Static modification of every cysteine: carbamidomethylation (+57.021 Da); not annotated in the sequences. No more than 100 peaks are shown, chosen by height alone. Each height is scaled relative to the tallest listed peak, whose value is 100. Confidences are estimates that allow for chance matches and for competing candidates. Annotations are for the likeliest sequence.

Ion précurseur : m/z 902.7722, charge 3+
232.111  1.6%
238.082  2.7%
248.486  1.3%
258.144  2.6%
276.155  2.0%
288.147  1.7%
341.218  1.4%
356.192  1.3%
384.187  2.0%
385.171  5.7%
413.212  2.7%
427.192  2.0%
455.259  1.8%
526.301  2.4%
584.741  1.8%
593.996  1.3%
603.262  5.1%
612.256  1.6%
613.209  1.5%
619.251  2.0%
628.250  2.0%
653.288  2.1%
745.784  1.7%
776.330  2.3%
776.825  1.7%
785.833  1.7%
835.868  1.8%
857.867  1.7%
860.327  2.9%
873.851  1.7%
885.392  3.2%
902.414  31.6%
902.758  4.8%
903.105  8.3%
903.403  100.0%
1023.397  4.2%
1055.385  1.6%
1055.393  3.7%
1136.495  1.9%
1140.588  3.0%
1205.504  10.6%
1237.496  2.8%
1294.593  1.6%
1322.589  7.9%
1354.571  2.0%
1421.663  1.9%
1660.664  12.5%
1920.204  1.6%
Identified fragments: none
Proposed sequence: unknown
Observed mass: 2705.295 Da

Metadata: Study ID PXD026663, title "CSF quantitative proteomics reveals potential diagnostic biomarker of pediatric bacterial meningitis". Organism(s): Homo sapiens. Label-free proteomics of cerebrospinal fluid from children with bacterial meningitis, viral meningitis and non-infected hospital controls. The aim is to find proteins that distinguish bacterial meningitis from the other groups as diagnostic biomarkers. Sample conditions: material: cerebrospinal fluid. The sample was digested using trypsin. The spectra were recorded on Q Exactive. Note that fragments of known charge are reported as if singly charged.